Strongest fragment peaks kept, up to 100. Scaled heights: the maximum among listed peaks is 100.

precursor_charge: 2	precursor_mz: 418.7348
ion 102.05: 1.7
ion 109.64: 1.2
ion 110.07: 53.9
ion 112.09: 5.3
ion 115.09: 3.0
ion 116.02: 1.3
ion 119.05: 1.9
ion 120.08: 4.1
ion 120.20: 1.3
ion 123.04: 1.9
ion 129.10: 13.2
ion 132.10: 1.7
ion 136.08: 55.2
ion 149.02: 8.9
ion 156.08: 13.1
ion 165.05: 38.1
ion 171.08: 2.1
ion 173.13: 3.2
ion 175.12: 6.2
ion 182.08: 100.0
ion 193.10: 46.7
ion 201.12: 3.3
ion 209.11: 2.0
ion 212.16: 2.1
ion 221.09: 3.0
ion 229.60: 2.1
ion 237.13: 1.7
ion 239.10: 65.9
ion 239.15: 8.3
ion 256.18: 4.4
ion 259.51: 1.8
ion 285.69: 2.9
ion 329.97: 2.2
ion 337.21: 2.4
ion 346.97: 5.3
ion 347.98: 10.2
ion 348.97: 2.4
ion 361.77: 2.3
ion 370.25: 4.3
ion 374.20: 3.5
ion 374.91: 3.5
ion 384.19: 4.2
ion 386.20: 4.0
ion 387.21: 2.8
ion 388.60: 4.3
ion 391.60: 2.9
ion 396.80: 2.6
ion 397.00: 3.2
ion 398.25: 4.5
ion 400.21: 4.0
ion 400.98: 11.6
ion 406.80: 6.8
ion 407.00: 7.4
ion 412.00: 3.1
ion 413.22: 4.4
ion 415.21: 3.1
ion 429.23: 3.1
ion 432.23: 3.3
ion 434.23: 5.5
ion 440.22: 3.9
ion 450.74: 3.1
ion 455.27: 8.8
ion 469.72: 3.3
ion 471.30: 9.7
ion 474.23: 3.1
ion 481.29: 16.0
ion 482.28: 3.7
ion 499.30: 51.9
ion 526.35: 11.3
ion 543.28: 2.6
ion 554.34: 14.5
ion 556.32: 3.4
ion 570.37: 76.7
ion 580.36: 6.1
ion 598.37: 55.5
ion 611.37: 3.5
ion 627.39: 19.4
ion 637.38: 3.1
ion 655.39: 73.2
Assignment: VRAATVGY (99%)
Elemental formula: C37H61N11O11
Monoisotopic mass: 835.4552 Da
Precursor error: -0.2 ppm
Matched intensity: 60%
Protein's organism: Homo sapiens
Order not fixed by the main ion series: V1-R2
Peak annotations:
mz,ion
112.09,Imm-R-NH3
136.08,Imm-Y
173.13,internal TV-CO
182.08,y(1)+
201.12,internal TV
221.09,y(2)-H2O+
239.10,y(2)+
239.15,b(2)-NH3+
256.18,b(2)+
370.25,a(4)+
398.25,b(4)+
471.30,a(5)+
481.29,b(5)-H2O+
499.30,b(5)+
570.37,a(6)+
580.36,b(6)-H2O+
598.37,b(6)+
627.39,a(7)+
637.38,b(7)-H2O+
655.39,b(7)+

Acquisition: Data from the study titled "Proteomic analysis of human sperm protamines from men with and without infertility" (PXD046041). The analysed material came from Homo sapiens. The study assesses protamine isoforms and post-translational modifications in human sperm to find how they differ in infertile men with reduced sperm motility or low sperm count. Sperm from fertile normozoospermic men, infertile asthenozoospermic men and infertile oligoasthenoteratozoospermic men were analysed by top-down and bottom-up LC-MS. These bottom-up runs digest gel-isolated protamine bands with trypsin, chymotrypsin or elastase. The sample: material: sperm; extract: acid-extracted protamines, gel bands of protamine 1 and 2. Enzyme used for proteolysis: chymotrypsin. Instrument of acquisition: Orbitrap Fusion Lumos.